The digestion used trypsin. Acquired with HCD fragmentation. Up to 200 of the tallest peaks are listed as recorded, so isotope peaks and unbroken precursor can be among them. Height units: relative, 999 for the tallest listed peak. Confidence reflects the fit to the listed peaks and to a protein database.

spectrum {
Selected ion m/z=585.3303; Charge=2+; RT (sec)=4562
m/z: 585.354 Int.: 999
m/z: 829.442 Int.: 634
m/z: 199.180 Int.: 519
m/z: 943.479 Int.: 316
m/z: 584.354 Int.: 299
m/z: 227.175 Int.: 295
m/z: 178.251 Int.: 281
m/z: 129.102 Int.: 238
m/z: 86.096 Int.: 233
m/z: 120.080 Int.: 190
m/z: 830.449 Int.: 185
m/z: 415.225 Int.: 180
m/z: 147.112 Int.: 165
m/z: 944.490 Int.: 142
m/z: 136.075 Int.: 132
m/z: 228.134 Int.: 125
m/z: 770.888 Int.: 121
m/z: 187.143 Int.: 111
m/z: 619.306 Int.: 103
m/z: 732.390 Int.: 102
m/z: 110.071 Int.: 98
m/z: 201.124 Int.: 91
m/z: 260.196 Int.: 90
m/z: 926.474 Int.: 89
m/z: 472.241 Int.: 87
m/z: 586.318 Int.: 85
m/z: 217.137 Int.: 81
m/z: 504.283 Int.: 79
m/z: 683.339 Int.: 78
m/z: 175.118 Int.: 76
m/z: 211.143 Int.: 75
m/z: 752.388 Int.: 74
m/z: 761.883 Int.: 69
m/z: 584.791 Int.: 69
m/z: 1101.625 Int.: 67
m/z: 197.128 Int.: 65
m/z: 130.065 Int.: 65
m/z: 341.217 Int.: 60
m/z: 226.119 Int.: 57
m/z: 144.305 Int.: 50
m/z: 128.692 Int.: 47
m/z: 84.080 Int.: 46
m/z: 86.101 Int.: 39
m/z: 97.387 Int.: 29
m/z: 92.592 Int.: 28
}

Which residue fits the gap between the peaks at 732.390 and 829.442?
A difference of 97.052 is observed; it matches proline (P), residue mass 97.053.

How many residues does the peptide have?
10 residues.

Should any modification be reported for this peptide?
Modifications to report: none.

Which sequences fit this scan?
LLNPLDTQQK
P(correct): 0.99

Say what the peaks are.
* 829.442 = y7
* 199.180 = a2
* 943.479 = y8
* 227.175 = b2
* 129.102 = y1-H2O
* 86.096 = imm. L/I
* 830.449 = y7 isotope
* 415.225 = y7++
* 147.112 = y1
* 944.490 = y8 isotope
* 228.134 = internal LN
* 619.306 = y5
* 732.390 = y6
* 926.474 = y8-NH3
* 472.241 = y8++
* 504.283 = y4
* 683.339 = internal PLDTQQ
* 211.143 = internal PL
* 341.217 = b3
* 84.080 = imm. K-NH3